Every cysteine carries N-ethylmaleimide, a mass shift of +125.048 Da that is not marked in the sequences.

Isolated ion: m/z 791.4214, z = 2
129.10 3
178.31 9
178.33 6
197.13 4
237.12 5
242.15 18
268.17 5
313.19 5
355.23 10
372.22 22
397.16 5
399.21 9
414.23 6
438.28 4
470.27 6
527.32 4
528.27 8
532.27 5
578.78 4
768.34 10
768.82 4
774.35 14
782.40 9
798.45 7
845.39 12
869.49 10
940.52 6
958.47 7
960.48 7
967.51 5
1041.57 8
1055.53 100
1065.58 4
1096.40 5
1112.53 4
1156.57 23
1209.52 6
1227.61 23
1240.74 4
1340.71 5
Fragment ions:
y3 +HSR 399.21
y6 +PYD 774.35
y7 +A 845.39
y8 +I 958.47
y9 +P 1055.53
y9²⁺ 528.27
y10 +T 1156.57
y10²⁺ 578.78
y11 +A 1227.61
y12 +I 1340.71
b3 +AAV 242.15
b4 +I 355.23
b6 +AT 527.32
Match: AAVIATPIAPYDHSR
Confidence: confident, 99%
Monoisotopic mass: 1580.8311 Da
Precursor error: -1.8 ppm
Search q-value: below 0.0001
Measured neutral mass: 1580.828 Da

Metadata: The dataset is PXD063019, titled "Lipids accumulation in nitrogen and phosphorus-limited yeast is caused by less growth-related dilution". The study's record names Yarrowia lipolytica and Rhodotorula toruloides. Sample details: strain: IFO0880; material: cells; method: label-free data-dependent acquisition, Orbitrap Fusion Lumos. Proteins were subjected to digestion with trypsin. Frag. method: HCD.